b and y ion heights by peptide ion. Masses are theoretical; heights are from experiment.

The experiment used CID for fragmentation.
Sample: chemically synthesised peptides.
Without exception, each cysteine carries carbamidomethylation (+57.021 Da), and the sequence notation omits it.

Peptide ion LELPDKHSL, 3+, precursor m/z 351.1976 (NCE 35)
219.134 , 50 [y2];
243.134 , 509 [b2];
356.218 , 30 [b3];
405.229 , 999 [y7²⁺];
417.229 , 10 [b7²⁺];
460.745 , 320 [b8²⁺];
469.751 , 949 [y8²⁺];
484.288 , 10 [y4];
568.298 , 30 [b5];
599.315 , 20 [y5];
696.393 , 70 [b6]

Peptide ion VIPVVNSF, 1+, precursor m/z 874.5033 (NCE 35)
367.161 , 10 [y3];
409.281 , 30 [b4];
466.230 , 30 [y4];
508.349 , 70 [b5];
622.392 , 50 [b6];
662.351 , 999 [y6];
709.424 , 120 [b7]

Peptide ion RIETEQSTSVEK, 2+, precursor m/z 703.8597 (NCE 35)
270.192 , 50 [b2];
276.155 , 220 [y2];
375.224 , 140 [y3];
379.196 , 30 [b6²⁺];
399.235 , 230 [b3];
422.712 , 130 [b7²⁺];
462.256 , 230 [y4];
473.235 , 10 [b8²⁺];
500.283 , 100 [b4];
504.746 , 30 [y9²⁺];
563.304 , 130 [y5];
569.267 , 20 [y10²⁺];
629.325 , 470 [b5];
630.807 , 160 [b11²⁺];
650.336 , 310 [y6];
757.384 , 509 [b6];
778.394 , 140 [y7];
844.416 , 260 [b7];
907.437 , 40 [y8];
945.464 , 330 [b8];
1008.484 , 200 [y9];
1032.496 , 470 [b9];
1131.564 , 999 [b10];
1137.527 , 50 [y10];
1250.611 , 80 [y11];
1260.607 , 919 [b11]

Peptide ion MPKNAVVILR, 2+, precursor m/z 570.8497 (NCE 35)
175.119 , 20 [y1];
229.101 , 20 [b2];
288.203 , 20 [y2];
357.195 , 60 [b3];
401.287 , 50 [y3];
456.803 , 999 [y8²⁺];
471.238 , 40 [b4];
500.355 , 100 [y4];
505.329 , 450 [y9²⁺];
542.276 , 90 [b5];
599.424 , 110 [y5];
641.344 , 40 [b6];
670.461 , 160 [y6];
740.412 , 30 [b7];
784.504 , 440 [y7];
853.496 , 20 [b8];
912.599 , 110 [y8];
966.581 , 20 [b9];
1009.652 , 60 [y9]

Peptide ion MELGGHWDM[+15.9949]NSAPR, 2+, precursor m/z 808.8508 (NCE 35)
261.090 , 28 [b2];
272.172 , 83 [y2];
343.209 , 55 [y3];
430.241 , 55 [y4];
544.284 , 83 [y5];
565.246 , 222 [y9²⁺];
593.757 , 111 [y10²⁺];
622.267 , 250 [y11²⁺];
625.276 , 333 [b6];
637.750 , 28 [b11²⁺];
673.269 , 28 [b12²⁺];
678.809 , 999 [y12²⁺];
691.319 , 305 [y6];
743.331 , 166 [y13²⁺];
926.383 , 333 [b8];
992.425 , 638 [y8];
1073.418 , 55 [b9];
1129.484 , 194 [y9];
1186.506 , 111 [y10];
1187.461 , 166 [b10];
1243.527 , 139 [y11];
1274.493 , 83 [b11];
1345.530 , 166 [b12];
1356.611 , 55 [y12]

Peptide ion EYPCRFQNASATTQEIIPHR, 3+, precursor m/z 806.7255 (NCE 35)
293.113 , 24 [b2];
312.178 , 49 [y2];
353.652 , 24 [b5²⁺];
390.166 , 73 [b3];
409.231 , 999 [y3];
427.187 , 73 [b6²⁺];
446.754 , 49 [y7²⁺];
491.216 , 24 [b7²⁺];
497.277 , 97 [y8²⁺];
522.315 , 560 [y4];
547.801 , 171 [y9²⁺];
548.237 , 122 [b8²⁺];
550.197 , 97 [b4];
583.320 , 73 [y10²⁺];
627.272 , 97 [b10²⁺];
635.399 , 439 [y5];
662.354 , 171 [y12²⁺];
713.314 , 292 [b12²⁺];
719.376 , 171 [y13²⁺];
763.838 , 292 [b13²⁺];
764.441 , 414 [y6];
783.405 , 219 [y14²⁺];
827.868 , 73 [b14²⁺];
853.366 , 73 [b6];
892.500 , 512 [y7];
934.990 , 97 [y16²⁺];
948.931 , 439 [b16²⁺];
981.425 , 97 [b7];
993.548 , 292 [y8];
1005.473 , 560 [b17²⁺];
1015.005 , 73 [y17²⁺];
1053.999 , 24 [b18²⁺];
1063.532 , 390 [y18²⁺];
1094.595 , 146 [y9];
1095.468 , 122 [b8];
1122.529 , 219 [b19²⁺];
1145.063 , 24 [y19²⁺];
1165.632 , 73 [y10];
1166.505 , 73 [b9];
1252.664 , 97 [y11];
1253.537 , 73 [b10];
1324.574 , 97 [b11];
1425.622 , 49 [b12];
1437.745 , 24 [y13];
1526.669 , 49 [b13]

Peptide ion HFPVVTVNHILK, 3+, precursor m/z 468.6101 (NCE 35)
147.113 , 60 [y1];
187.144 , 20 [y3²⁺];
241.132 , 10 [b4²⁺];
255.674 , 20 [y4²⁺];
260.197 , 100 [y2];
285.135 , 609 [b2];
290.666 , 10 [b5²⁺];
312.695 , 70 [y5²⁺];
341.190 , 120 [b6²⁺];
362.229 , 150 [y6²⁺];
373.281 , 70 [y3];
382.187 , 130 [b3];
390.724 , 20 [b7²⁺];
412.753 , 529 [y7²⁺];
447.745 , 20 [b8²⁺];
462.287 , 609 [y8²⁺];
481.256 , 529 [b4];
510.340 , 140 [y4];
511.821 , 70 [y9²⁺];
516.275 , 260 [b9²⁺];
560.348 , 999 [y10²⁺];
572.817 , 420 [b10²⁺];
580.324 , 430 [b5];
624.383 , 609 [y5];
629.359 , 639 [b11²⁺];
633.882 , 410 [y11²⁺];
681.372 , 160 [b6];
723.451 , 340 [y6];
780.440 , 30 [b7];
824.499 , 509 [y7];
894.483 , 30 [b8];
923.567 , 110 [y8]

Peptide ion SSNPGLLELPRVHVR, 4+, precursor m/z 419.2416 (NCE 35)
175.119 , 80 [y1];
289.114 , 20 [b3];
292.856 , 20 [y7³⁺];
333.712 , 20 [y5²⁺];
335.870 , 50 [y8³⁺];
373.565 , 410 [y9³⁺];
382.238 , 310 [y6²⁺];
386.167 , 20 [b4];
411.246 , 140 [y3];
430.266 , 30 [y11³⁺];
438.780 , 250 [y7²⁺];
443.188 , 160 [b5];
462.617 , 999 [y12³⁺];
500.616 , 949 [b14³⁺];
503.301 , 839 [y8²⁺];
510.315 , 20 [y4];
529.642 , 80 [y14³⁺];
556.273 , 230 [b6];
559.843 , 679 [y9²⁺];
616.385 , 130 [y10²⁺];
644.896 , 40 [y11²⁺];
669.357 , 10 [b7];
693.422 , 20 [y12²⁺];
798.399 , 30 [b8]

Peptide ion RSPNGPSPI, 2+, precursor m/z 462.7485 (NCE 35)
229.155 , 929 [y2];
244.140 , 60 [b2];
316.187 , 30 [y3];
341.193 , 10 [b3];
348.675 , 20 [b7²⁺];
397.201 , 100 [b8²⁺];
413.239 , 80 [y4];
455.236 , 190 [b4];
470.261 , 40 [y5];
512.258 , 80 [b5];
584.304 , 20 [y6];
609.310 , 30 [b6];
681.357 , 60 [y7];
696.342 , 999 [b7]

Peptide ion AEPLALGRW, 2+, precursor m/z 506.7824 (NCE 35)
201.087 , 240 [b2];
205.097 , 340 [y1];
298.140 , 40 [b3];
361.198 , 50 [y2];
404.737 , 120 [b8²⁺];
406.742 , 999 [y7²⁺];
411.224 , 90 [b4];
418.220 , 430 [y3];
471.264 , 40 [y8²⁺];
482.261 , 200 [b5];
531.304 , 220 [y4];
595.345 , 280 [b6];
602.341 , 140 [y5];
652.366 , 70 [b7];
715.425 , 20 [y6];
808.468 , 180 [b8];
812.478 , 190 [y7]

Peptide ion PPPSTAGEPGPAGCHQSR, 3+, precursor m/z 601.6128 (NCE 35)
262.151 , 23 [y2];
372.664 , 45 [y6²⁺];
390.210 , 45 [y3];
456.709 , 250 [y8²⁺];
480.245 , 45 [b5];
485.220 , 45 [y9²⁺];
527.268 , 91 [y4];
533.746 , 999 [y10²⁺];
551.282 , 113 [b6];
608.304 , 23 [b7];
626.778 , 45 [y12²⁺];
662.297 , 68 [y13²⁺];
687.299 , 68 [y5];
707.314 , 23 [b15²⁺];
712.820 , 91 [y14²⁺];
737.346 , 318 [b8];
744.321 , 159 [y6];
756.336 , 113 [y15²⁺];
771.344 , 45 [b16²⁺];
804.863 , 568 [y16²⁺];
814.860 , 45 [b17²⁺];
815.358 , 68 [y7];
834.399 , 23 [b9];
853.389 , 113 [y17²⁺];
891.421 , 91 [b10];
912.410 , 45 [y8];
969.432 , 23 [y9];
1066.485 , 45 [y10]

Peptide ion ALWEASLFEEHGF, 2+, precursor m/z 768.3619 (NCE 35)
360.167 , 200 [y3];
371.208 , 110 [b3];
383.164 , 10 [y6²⁺];
489.209 , 240 [y4];
500.250 , 220 [b4];
571.287 , 300 [b5];
583.262 , 30 [y10²⁺];
618.252 , 719 [y5];
657.312 , 120 [b11²⁺];
658.320 , 260 [b6];
676.301 , 999 [y11²⁺];
685.822 , 160 [b12²⁺];
732.843 , 80 [y12²⁺];
878.404 , 450 [y7];
918.472 , 450 [b8];
965.436 , 939 [y8];
1036.473 , 629 [y9];
1047.515 , 140 [b9];
1165.516 , 330 [y10];
1176.557 , 90 [b10];
1313.616 , 40 [b11];
1351.595 , 110 [y11];
1370.638 , 30 [b12]

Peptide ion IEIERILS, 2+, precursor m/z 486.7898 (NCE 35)
219.134 , 70 [y2];
243.134 , 539 [b2];
356.218 , 80 [b3];
365.727 , 40 [y6²⁺];
377.727 , 300 [b6²⁺];
434.269 , 839 [b7²⁺];
617.362 , 220 [y5];
641.362 , 60 [b5];
730.446 , 999 [y6];
754.446 , 430 [b6];
859.488 , 60 [y7];
867.530 , 110 [b7]